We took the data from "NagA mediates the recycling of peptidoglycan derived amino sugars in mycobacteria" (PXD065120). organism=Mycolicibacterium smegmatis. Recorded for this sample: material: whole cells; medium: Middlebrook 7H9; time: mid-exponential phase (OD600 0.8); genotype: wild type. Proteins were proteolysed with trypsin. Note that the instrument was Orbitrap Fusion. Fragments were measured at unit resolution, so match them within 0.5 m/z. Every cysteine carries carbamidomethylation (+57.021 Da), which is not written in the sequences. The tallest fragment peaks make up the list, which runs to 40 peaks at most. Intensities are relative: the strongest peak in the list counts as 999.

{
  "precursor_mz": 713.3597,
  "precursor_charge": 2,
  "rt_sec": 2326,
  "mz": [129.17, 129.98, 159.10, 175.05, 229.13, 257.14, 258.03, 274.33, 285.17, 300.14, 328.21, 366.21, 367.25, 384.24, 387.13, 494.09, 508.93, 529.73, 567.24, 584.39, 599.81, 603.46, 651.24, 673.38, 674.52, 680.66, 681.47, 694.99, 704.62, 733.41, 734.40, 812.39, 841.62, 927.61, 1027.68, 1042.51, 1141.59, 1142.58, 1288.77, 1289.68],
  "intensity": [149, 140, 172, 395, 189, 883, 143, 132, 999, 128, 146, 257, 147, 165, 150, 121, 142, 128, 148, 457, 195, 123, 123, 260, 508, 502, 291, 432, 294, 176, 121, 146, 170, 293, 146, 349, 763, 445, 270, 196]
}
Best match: HFVDDVEPVAAAR (0.99)
Modifications: none | Chemical formula: C63H96N18O20 | Explained intensity: 57% | Bond coverage: 7 of 12 | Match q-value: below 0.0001 | From protein: Uricase (MSMEI_1258, I7G578) | Species: Mycolicibacterium smegmatis | Neutral mass: 1424.705 Da
Fragment matches: 175.05: y1, 229.13: y2-NH3, 257.14: a2, 285.17: b2, 300.14: y3-NH3, 366.21: b3-H2O, 384.24: b3, 584.39: y6, 704.62: parent-H2O^2+, 812.39: y8, 927.61: y9, 1042.51: y10, 1141.59: y11, 1142.58: y11 iso1, 1288.77: y12, 1289.68: y12 iso1